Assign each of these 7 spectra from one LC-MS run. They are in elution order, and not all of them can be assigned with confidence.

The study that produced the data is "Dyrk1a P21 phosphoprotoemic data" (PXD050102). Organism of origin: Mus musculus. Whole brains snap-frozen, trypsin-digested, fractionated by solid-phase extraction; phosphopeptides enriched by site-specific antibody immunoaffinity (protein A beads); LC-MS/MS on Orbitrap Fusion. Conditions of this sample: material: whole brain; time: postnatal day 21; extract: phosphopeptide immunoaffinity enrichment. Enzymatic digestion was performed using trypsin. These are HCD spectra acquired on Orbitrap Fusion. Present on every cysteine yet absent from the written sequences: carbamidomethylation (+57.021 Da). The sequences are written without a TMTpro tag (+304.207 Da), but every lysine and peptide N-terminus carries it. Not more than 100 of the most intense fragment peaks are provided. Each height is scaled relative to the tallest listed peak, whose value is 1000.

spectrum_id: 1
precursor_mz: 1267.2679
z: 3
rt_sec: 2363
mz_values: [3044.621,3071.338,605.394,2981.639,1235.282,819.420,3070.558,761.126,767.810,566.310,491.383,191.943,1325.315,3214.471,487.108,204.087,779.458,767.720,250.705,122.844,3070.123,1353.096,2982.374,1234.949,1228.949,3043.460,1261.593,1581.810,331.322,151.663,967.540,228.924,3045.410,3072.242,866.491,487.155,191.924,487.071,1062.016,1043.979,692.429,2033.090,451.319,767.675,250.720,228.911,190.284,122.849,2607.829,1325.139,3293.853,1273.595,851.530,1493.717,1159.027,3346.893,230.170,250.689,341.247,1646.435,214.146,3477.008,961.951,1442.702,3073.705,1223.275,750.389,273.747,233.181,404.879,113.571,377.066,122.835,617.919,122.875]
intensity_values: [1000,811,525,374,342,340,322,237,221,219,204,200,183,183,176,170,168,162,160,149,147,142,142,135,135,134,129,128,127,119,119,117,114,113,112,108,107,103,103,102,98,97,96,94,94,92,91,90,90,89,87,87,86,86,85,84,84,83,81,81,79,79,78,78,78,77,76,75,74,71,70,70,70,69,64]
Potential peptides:
1) SSSPSS[Phospho]PAAVNHHSSSDISPVSNESTSSSPGK, favoured
Observed mass: 3798.782 Da
Assignments:
451.32 y1
605.39 y3
692.43 y4
779.46 y5
866.49 y6
967.54 y7
566.31 b3
750.39 b5
1159.03 b20++
819.42 b6-H3PO4
1261.59 parent-NH3+++

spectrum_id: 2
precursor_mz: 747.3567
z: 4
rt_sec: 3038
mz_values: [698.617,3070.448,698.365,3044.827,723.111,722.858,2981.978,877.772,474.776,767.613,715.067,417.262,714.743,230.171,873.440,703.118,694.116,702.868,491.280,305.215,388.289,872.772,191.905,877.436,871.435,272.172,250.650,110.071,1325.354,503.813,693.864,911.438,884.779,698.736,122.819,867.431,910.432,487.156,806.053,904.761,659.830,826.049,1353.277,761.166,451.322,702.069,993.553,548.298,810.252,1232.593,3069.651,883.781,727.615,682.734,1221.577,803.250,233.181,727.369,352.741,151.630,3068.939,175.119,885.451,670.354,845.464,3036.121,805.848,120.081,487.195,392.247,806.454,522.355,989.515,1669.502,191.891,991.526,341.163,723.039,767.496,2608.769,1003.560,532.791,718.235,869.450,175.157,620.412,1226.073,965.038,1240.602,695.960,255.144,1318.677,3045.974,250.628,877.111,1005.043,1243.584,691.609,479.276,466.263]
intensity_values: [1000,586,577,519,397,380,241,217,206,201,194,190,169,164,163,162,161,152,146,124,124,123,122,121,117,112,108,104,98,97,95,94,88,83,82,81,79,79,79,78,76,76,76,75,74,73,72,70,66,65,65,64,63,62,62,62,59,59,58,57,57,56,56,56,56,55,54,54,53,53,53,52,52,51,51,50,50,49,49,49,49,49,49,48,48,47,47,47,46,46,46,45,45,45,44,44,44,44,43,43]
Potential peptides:
1) SSS[Phospho]FSEEKGES[Phospho]DDEKPR, uncertain
2) SSSFS[Phospho]EEKGES[Phospho]DDEKPR, outside chance
3) SS[Phospho]SFSEEKGES[Phospho]DDEKPR, outside chance
Observed mass: 2985.398 Da
Assignments under the best match:
175.12 y1
272.17 y2
352.74 y3++
417.26 y4++
474.78 y5++
392.25 b1
479.28 b2
255.14 y2-NH3
466.26 y5-NH3++
659.83 y9-H3PO4++
548.30 b3-H3PO4
911.44 b6-H3PO4
722.86 parent-H3PO4++++
120.08 imm. F
305.22 whole tag
723.11 parent-H3PO4++++ 13C

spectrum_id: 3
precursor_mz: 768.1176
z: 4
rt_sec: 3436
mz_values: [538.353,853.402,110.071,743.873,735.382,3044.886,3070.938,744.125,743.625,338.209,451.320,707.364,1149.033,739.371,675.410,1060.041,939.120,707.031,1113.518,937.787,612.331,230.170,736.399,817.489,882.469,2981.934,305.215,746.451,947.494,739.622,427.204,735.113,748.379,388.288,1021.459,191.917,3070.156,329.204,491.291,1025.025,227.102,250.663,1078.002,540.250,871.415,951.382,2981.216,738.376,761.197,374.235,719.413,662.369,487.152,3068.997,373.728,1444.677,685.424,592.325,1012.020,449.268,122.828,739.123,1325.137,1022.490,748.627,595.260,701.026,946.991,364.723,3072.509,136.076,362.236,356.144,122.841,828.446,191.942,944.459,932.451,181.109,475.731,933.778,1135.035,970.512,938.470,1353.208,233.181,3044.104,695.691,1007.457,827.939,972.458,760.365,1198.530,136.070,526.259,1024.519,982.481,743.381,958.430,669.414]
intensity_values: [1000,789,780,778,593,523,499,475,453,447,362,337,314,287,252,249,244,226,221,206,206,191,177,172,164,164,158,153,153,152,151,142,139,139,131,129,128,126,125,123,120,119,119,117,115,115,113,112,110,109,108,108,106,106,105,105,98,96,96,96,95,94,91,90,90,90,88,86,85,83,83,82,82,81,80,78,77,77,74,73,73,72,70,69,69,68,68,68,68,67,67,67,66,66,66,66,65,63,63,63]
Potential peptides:
1) GSYGS[Phospho]DPEEEEYRQQLAAHSK, secure
Bond coverage: 11 of 20; Observed mass: 3068.441 Da; Stretches of unproven order: G4-D6, P7-E8, E10-L16
Assignments:
451.32 y1
538.35 y2
675.41 y3
338.21 y3++
746.45 y4
373.73 y4++
817.49 y5
882.47 y12++
946.99 y13++
1060.04 y15++
707.03 y15+++
362.24 b1
449.27 b2
612.33 b3
951.38 b6
329.20 y3-H2O++
364.72 y4-H2O++
738.38 b5-H3PO4
853.40 b6-H3PO4
1021.46 b15-H3PO4++
1078.00 b16-H3PO4++
1113.52 b17-H3PO4++
1149.03 b18-H3PO4++
743.63 parent-H3PO4++++
227.10 PE internal
356.14 PEE internal
110.07 imm. H
136.08 imm. Y
305.22 whole tag
707.36 y15+++ 13C
743.87 parent-H3PO4++++ 13C
744.13 parent-H3PO4++++ 13C2
947.49 y13++ 13C

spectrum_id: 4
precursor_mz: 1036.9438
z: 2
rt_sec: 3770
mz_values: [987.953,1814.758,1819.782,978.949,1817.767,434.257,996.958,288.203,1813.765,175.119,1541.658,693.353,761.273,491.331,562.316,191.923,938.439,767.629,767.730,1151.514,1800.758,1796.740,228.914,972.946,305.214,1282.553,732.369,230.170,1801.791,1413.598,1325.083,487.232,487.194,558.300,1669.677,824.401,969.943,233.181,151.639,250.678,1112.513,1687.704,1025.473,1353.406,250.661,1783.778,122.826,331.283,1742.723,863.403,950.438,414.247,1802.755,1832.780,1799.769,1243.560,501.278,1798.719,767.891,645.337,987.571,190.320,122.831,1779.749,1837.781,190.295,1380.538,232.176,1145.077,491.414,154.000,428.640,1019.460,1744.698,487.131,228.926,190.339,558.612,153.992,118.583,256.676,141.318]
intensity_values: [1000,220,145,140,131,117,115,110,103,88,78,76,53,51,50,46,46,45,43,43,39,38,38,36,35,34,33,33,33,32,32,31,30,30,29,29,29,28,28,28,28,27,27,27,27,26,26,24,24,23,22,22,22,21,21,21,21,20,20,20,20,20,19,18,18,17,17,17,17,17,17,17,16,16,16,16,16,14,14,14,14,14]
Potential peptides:
1) EQMMNSSMSSGSGS[Phospho]LR, favoured
2) EQMMNSSMSSGS[Phospho]GSLR, outside chance
Observed mass: 2071.873 Da
Assignments under the best match:
175.12 y1
288.20 y2
1380.54 y13
434.26 b1
562.32 b2
693.35 b3
824.40 b4
938.44 b5
1025.47 b6
1112.51 b7
1243.56 b8
414.25 y4-H3PO4
501.28 y5-H3PO4
558.30 y6-H3PO4
645.34 y7-H3PO4
732.37 y8-H3PO4
863.40 y9-H3PO4
950.44 y10-H3PO4
1151.51 y12-H3PO4
1282.55 y13-H3PO4
1413.60 y14-H3PO4
1541.66 y15-H3PO4
1687.70 b14-H3PO4
987.95 parent-H3PO4++
305.21 whole tag

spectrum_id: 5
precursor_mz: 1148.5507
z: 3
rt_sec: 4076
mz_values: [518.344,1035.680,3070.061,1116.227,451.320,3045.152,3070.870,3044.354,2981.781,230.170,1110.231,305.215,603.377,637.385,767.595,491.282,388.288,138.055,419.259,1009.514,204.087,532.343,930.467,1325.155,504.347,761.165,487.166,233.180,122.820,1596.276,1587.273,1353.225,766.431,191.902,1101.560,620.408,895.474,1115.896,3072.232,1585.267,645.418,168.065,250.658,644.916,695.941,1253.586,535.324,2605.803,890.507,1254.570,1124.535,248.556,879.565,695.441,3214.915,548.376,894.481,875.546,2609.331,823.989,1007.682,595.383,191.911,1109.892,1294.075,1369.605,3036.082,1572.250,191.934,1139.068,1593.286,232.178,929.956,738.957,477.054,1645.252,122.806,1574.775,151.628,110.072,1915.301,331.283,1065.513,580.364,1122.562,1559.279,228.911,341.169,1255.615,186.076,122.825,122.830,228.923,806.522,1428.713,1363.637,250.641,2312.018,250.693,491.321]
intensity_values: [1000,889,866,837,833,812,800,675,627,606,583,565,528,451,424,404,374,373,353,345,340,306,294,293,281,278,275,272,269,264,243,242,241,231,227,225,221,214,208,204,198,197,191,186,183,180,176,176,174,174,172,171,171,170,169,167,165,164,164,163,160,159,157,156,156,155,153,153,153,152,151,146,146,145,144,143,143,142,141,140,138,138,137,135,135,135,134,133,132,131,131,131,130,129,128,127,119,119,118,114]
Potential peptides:
1) NLAKPGVTSTSDS[Phospho]EDEDDQEGEK, uncertain
2) NLAKPGVTSTS[Phospho]DSEDEDDQEGEK, uncertain
3) NLAKPGVTST[Phospho]SDSEDEDDQEGEK, outside chance
Observed mass: 3442.630 Da
Assignments under the best match:
451.32 y1
580.36 y2
637.39 y3
766.43 y4
894.48 y5
1009.51 y6
1124.54 y7
1253.59 y8
419.26 b1
532.34 b2
603.38 b3
1035.68 b4
518.34 b4++
595.38 b6++
644.92 b7++
695.44 b8++
738.96 b9++
890.51 b12++
823.99 b11-H2O++
504.35 a2
1007.68 a4
1115.90 parent-H3PO4+++
305.22 whole tag
645.42 b7++ 13C
695.94 b8++ 13C

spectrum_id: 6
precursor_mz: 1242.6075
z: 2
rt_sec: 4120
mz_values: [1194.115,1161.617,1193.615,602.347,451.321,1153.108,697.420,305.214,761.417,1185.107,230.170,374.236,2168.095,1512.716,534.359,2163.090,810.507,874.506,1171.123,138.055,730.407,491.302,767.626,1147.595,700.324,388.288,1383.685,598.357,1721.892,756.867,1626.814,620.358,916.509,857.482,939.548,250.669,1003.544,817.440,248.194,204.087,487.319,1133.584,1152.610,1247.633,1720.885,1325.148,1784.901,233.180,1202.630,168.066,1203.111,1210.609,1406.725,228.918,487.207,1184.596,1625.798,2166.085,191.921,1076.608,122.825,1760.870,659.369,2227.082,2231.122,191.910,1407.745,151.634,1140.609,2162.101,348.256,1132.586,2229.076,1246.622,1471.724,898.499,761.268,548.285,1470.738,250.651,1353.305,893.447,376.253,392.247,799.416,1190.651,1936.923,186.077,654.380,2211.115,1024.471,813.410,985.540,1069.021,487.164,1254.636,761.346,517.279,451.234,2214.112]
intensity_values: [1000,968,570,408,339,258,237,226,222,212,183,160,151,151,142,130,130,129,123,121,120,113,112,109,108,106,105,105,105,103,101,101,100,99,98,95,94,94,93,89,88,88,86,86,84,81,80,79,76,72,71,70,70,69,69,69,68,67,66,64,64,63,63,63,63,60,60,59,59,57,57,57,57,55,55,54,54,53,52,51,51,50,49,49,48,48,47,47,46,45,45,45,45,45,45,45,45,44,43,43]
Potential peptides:
1) S[Phospho]LDGASVSENHEIYM[Oxidation]K, secure
Bond coverage: 10 of 15; Observed mass: 2483.200 Da; Stretches of unproven order: S1-D3, G4-V7
Assignments:
451.32 y1
598.36 y2
761.42 y3
874.51 y4
1003.54 y5
1140.61 y6
1254.64 y7
1383.69 y8
1470.74 y9
1784.90 y13
700.32 b3
534.36 y2-CH4SO
697.42 y3-CH4SO
810.51 y4-CH4SO
857.48 y4-NH3
939.55 y5-CH4SO
985.54 y5-H2O
1076.61 y6-CH4SO
1190.65 y7-CH4SO
1406.73 y9-CH4SO
1720.89 y13-CH4SO
487.32 b2-H3PO4
602.35 b3-H3PO4
659.37 b4-H3PO4
730.41 b5-H3PO4
817.44 b6-H3PO4
916.51 b7-H3PO4
1132.59 b9-H3PO4
1246.62 b10-H3PO4
1512.72 b12-H3PO4
756.87 b12-H3PO4++
1625.80 b13-H3PO4
813.41 b13-H3PO4++
1193.62 parent-H3PO4++
1210.61 parent-CH4SO++
305.21 whole tag
1194.12 parent-H3PO4++ 13C
1626.81 b13-H3PO4 13C
1721.89 y13-CH4SO 13C

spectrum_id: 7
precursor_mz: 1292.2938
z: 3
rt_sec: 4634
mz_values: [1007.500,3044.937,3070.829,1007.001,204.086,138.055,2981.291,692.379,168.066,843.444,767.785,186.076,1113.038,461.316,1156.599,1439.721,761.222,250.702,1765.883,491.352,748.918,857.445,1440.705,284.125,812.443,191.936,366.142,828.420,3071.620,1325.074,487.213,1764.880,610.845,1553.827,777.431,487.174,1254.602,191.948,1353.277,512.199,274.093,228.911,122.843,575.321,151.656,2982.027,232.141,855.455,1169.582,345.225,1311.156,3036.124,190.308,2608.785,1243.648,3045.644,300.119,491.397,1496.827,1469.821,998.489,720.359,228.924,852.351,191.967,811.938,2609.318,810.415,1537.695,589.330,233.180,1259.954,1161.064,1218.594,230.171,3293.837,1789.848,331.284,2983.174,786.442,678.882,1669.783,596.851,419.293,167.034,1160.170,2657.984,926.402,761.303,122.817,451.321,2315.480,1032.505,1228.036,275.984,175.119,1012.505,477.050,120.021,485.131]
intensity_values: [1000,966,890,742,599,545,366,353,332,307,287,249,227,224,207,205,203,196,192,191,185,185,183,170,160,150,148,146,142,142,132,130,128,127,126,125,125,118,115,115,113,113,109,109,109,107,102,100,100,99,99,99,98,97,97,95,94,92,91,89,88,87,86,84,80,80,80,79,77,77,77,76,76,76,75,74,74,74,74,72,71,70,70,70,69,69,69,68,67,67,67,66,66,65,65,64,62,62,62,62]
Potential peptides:
1) RPPGVHNSAYIGCPSDPDLPADVQTPSS[Phospho]TELGR, uncertain
2) RPPGVHNSAYIGCPSDPDLPADVQTPS[Phospho]STELGR, outside chance
3) RPPGVHNSAYIGCPSDPDLPADVQTPSST[Phospho]ELGR, outside chance
Observed mass: 3873.860 Da
Assignments under the best match:
175.12 y1
232.14 y2
345.23 y3
575.32 y5
926.40 y8
1537.70 y14
461.32 b1
610.85 b9++
692.38 b10++
1496.83 b11
748.92 b11++
777.43 b12++
857.45 b13++
1007.00 b16++
1113.04 b18++
1169.58 b19++
1311.16 b22++
828.42 y8-H3PO4
1156.60 y11-H3PO4
1439.72 y14-H3PO4
720.36 y14-H3PO4++
1764.88 y17-H3PO4
1032.51 y20-H3PO4++
998.49 b16-NH3++
1161.06 b19-NH3++
284.13 PAD internal
300.12 PSD internal
485.13 SS[Phospho]TE internal
512.20 PSDPD internal
1007.50 b16++ 13C
1765.88 y17-H3PO4 13C